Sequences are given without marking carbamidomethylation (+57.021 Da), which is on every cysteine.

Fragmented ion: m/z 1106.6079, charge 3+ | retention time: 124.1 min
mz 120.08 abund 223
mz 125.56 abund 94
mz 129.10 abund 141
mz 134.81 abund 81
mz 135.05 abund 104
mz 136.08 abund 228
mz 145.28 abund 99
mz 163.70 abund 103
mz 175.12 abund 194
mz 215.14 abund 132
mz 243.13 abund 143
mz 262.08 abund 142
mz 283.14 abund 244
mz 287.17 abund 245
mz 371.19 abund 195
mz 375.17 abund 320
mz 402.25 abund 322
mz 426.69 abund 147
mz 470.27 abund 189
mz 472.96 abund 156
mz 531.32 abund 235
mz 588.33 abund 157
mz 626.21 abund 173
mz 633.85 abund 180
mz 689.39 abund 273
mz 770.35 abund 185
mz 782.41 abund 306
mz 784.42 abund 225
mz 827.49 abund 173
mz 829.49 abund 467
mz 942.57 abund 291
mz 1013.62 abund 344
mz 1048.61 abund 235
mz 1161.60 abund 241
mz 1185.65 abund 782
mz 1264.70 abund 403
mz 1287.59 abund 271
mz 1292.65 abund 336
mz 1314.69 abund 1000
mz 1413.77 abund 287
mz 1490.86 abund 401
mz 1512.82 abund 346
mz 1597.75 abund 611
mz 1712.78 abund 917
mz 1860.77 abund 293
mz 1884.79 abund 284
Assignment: LEQVVQSNRPILIVADEVEGDALTNIVLNR (confidence 99%)
Modified residues: none
Formula: C144H245N41O48
Precursor error: +0.8 ppm
Share of listed intensity explained: 44%
Cleavages seen: 15 of 29
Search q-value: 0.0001
Measured neutral mass: 3316.802 Da
Termini: one end was not made by the enzyme
Stretches of unproven order: L1-E2, V5-S7, N8-I11, V14-E17, G20-D21, T24-V27, L28-N29
Assignments:
mz 120.08 abund 223 unknown
mz 125.56 abund 94 unknown
mz 129.10 abund 141 unknown
mz 134.81 abund 81 unknown
mz 135.05 abund 104 unknown
mz 136.08 abund 228 unknown
mz 145.28 abund 99 unknown
mz 163.70 abund 103 unknown
mz 175.12 abund 194 y1
mz 215.14 abund 132 a2
mz 243.13 abund 143 b2
mz 262.08 abund 142 unknown
mz 283.14 abund 244 unknown
mz 287.17 abund 245 unknown
mz 371.19 abund 195 b3
mz 375.17 abund 320 unknown
mz 402.25 abund 322 y3
mz 426.69 abund 147 unknown
mz 470.27 abund 189 b4
mz 472.96 abund 156 unknown
mz 531.32 abund 235 unknown
mz 588.33 abund 157 unknown
mz 626.21 abund 173 unknown
mz 633.85 abund 180 unknown
mz 689.39 abund 273 b12++
mz 770.35 abund 185 unknown
mz 782.41 abund 306 unknown
mz 784.42 abund 225 b7
mz 827.49 abund 173 unknown
mz 829.49 abund 467 y7
mz 942.57 abund 291 y8
mz 1013.62 abund 344 y9
mz 1048.61 abund 235 unknown
mz 1161.60 abund 241 unknown
mz 1185.65 abund 782 y11
mz 1264.70 abund 403 b11
mz 1287.59 abund 271 unknown
mz 1292.65 abund 336 unknown
mz 1314.69 abund 1000 y12
mz 1413.77 abund 287 y13
mz 1490.86 abund 401 b13
mz 1512.82 abund 346 unknown
mz 1597.75 abund 611 unknown
mz 1712.78 abund 917 unknown
mz 1860.77 abund 293 unknown
mz 1884.79 abund 284 unknown

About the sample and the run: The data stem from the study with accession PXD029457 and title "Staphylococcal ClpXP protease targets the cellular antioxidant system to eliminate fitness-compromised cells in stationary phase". This one is from Staphylococcus aureus. Digestion was done with trypsin. Analysis was carried out on Orbitrap Fusion Lumos.